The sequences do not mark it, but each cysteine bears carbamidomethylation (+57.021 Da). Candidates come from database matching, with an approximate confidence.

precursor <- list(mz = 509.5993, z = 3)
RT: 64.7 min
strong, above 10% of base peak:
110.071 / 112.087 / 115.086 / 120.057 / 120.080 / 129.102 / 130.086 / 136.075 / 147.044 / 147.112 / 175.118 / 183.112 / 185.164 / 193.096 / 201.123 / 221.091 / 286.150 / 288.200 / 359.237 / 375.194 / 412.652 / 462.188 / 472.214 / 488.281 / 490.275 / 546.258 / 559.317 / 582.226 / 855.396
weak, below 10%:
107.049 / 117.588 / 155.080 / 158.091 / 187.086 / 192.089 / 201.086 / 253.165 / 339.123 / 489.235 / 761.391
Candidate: GRLYYSDIAEALR
Probability: 99%
Alternatives: none
Molecular formula: C68H107N19O21
Precursor error: -8.4 ppm
Backbone bonds with an ion: 7 of 12
Protein match: Putative dCTP deaminase (NITMOv2_3786, A0A0K2GHR9)
Protein positions: 252-264
Taxon: Nitrospira moscoviensis
Observed mass: 1525.776 Da
Assigned peaks: 112.087 Imm-R-NH3, 136.075 Imm-Y, 158.091 y1-NH3, 175.118 y1, 201.086 int. AE, 288.200 y2, 359.237 y3, 488.281 y4, 490.275 b4, 559.317 y5, 855.396 b7

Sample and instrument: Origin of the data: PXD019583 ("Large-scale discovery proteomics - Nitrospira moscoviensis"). Species of origin: Nitrospira moscoviensis. Conditions of this sample: run type: fraction series; strain: M-1; genome: NZ_CP011801.1; material: cells; medium: NOB mineral salts medium with nitrite; setting: membrane bioreactor, steady state; extract: soluble protein fraction, high pH reversed-phase fractionated; fraction: high pH fraction 4. The peptides come from proteins digested with trypsin. Note that the instrument was Q Exactive.